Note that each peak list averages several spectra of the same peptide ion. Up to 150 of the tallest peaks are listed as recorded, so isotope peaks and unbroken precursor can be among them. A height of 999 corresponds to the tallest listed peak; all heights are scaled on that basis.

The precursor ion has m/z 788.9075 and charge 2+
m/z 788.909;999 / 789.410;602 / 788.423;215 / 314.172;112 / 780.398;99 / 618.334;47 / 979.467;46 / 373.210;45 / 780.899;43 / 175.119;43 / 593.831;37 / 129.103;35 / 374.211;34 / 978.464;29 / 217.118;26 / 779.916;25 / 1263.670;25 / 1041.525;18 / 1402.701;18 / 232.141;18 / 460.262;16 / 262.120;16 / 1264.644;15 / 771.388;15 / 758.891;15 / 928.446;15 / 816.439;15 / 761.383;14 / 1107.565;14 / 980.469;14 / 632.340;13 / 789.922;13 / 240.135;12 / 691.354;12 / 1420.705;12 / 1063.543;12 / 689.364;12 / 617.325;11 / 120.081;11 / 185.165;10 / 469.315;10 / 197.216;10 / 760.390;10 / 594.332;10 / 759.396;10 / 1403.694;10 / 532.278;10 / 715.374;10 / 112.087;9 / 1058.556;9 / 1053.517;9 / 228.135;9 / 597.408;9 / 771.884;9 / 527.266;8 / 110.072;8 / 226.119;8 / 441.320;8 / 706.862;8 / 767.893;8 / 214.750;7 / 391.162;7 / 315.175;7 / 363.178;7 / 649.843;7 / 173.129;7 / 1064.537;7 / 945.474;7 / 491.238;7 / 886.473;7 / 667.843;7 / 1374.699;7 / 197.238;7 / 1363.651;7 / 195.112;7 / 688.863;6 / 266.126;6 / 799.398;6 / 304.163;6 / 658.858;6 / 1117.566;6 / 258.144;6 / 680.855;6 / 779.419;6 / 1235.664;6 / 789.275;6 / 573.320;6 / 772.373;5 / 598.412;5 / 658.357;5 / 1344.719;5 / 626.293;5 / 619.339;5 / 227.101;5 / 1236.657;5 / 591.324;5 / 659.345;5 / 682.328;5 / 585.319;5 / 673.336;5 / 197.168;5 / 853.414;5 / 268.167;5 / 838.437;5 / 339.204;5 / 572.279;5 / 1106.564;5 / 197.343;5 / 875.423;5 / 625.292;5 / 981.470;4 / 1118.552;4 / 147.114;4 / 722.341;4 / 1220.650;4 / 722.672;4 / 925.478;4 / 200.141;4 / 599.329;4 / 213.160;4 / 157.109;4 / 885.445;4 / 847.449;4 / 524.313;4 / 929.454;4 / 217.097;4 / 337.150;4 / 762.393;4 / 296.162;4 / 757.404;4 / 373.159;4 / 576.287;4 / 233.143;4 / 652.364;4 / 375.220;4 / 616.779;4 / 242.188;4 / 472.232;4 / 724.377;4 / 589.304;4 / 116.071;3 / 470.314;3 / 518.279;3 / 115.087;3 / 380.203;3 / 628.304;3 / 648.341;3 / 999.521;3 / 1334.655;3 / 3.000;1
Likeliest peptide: FNEKLENIERER - very high, 99%
Modified residues: none | Elemental formula: C67H109N21O23 | Calculated mass: 1575.8005 Da | Bond coverage: 11 of 11 | Protein: tRNA uridine 5-carboxymethylaminomethyl modification enzyme MnmG (mnmG, P0A6U3) | Location: 466-477 | Organism: Escherichia coli | Stretches of unproven order: none
Annotated peaks:
y1 175.119
y2 304.163
y3 460.262
y4 589.304
y6 816.439
y7 945.474
y8 1058.556
y9^2+ 593.831
y10^2+ 658.357
y11^2+ 715.374
b2 262.120
b3 391.162
b5 632.340
b6 761.383
b7 875.423
b9 1117.566
b11 1402.701
y1-H2O 157.109
y4-NH3 572.279
y6-NH3 799.398
y7-NH3 928.446
y8-NH3 1041.525
y9-NH3^2+ 585.319
y10-NH3^2+ 649.843
y11-NH3^2+ 706.862
b3-H2O 373.159
a11 1374.699
precursor-H2O^2+ 779.916
precursor-NH3^2+ 780.398
precursor^2+ 788.909
imm. R-NH3 112.087
imm. F 120.081
y9^2+ isotope 594.332
y10^2+ isotope 658.858
b6 isotope 762.393
precursor-NH3^2+ isotope 780.899
precursor^2+ isotope 789.410
precursor^2+ 2nd isotope 789.922
y7-NH3 isotope 929.454
b9 isotope 1118.552
b11 isotope 1403.694

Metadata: The material is from Escherichia coli. Tandem mass spectra were obtained by HCD.